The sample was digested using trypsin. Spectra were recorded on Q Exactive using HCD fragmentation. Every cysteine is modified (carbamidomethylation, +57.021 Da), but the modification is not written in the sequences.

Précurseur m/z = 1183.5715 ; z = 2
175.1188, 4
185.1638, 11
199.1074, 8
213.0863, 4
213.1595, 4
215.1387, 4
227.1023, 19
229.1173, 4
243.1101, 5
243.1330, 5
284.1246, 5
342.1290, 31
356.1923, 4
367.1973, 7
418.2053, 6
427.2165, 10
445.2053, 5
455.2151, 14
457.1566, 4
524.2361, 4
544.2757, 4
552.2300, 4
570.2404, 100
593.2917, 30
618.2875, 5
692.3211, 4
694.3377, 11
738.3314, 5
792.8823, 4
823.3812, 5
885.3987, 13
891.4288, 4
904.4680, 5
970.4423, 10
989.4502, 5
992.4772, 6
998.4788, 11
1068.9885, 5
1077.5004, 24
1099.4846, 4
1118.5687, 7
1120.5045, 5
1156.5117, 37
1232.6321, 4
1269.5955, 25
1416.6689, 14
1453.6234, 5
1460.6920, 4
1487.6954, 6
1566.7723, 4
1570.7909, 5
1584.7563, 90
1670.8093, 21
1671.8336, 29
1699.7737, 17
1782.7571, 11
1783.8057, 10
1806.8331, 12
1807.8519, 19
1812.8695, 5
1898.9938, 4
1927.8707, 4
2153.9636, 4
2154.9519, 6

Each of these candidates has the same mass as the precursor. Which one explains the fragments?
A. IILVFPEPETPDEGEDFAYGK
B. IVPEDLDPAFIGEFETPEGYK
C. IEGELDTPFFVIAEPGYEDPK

Option B, IVPEDLDPAFIGEFETPEGYK. b and y ions matched in the spectrum: 1 for A, 18 for B and 1 for C.

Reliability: confident, 99%
Peak assignments: 570.2404 -> y10-NH3²⁺ | 1584.7563 -> y14 | 1156.5117 -> y10 | 342.1290 -> internal PED | 593.2917 -> y5 | 1269.5955 -> y11 | 1077.5004 -> y19²⁺ | 227.1023 -> internal PE | 1699.7737 -> y15 | 1416.6689 -> y12 | 455.2151 -> internal PEDL | 694.3377 -> y6 | 185.1638 -> a2 | 970.4423 -> y8 | 199.1074 -> internal TP | 367.1973 -> y3 | 1487.6954 -> y13 | 2154.9519 -> y19+i | 823.3812 -> y7 | 1068.9885 -> y19-NH3²⁺ | 284.1246 -> internal DPA | 1812.8695 -> y16 | 229.1173 -> internal DL | 213.1595 -> b2 | 2153.9636 -> y19 | 213.0863 -> internal DP | 1099.4846 -> y9 | 792.8823 -> y14²⁺ | 1927.8707 -> y17